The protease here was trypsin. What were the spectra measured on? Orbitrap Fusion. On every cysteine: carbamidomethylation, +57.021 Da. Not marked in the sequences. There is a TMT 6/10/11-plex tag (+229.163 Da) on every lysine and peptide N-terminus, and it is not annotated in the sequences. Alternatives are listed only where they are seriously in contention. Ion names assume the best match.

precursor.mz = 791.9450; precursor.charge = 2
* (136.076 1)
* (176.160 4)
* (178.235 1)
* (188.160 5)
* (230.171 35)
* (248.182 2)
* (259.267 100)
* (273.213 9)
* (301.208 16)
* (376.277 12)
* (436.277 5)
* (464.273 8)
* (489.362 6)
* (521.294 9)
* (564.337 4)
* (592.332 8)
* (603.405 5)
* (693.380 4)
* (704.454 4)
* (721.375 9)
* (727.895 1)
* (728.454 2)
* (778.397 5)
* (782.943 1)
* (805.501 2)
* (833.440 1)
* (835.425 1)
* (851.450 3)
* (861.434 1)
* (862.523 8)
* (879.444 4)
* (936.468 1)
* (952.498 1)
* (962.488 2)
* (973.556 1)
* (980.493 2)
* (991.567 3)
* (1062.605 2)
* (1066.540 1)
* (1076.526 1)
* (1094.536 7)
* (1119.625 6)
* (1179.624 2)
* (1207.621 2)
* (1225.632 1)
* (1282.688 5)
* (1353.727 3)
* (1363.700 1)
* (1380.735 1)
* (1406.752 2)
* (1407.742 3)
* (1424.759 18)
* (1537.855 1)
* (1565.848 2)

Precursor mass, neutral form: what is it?
A neutral mass of 1581.875 Da follows from (m/z − 1.00728) × 2.

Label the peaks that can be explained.
y1	376.277
y2	489.362
y3	603.405
y4	704.454
y5	805.501
y6	862.523
y7	991.567
y8	1062.605
y9	1119.625
y10	1282.688
b1	301.208
b2	464.273
b3	521.294
b4	592.332
b5	721.375
b6	778.397
b7	879.444
b8	980.493
b9	1094.536
b10	1207.621
y7-H2O	973.556
b7-H2O	861.434
b8-H2O	962.488
b9-H2O	1076.526
a1	273.213
a2	436.277
a4	564.337
a5	693.380
a7	851.450
a8	952.498
a9	1066.540
a10	1179.624
p-H2O++	782.943
Y immonium	136.076
intact tag	230.171

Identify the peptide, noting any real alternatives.
AYGAEGTTNLK
Match probability: 0.99
Next best: -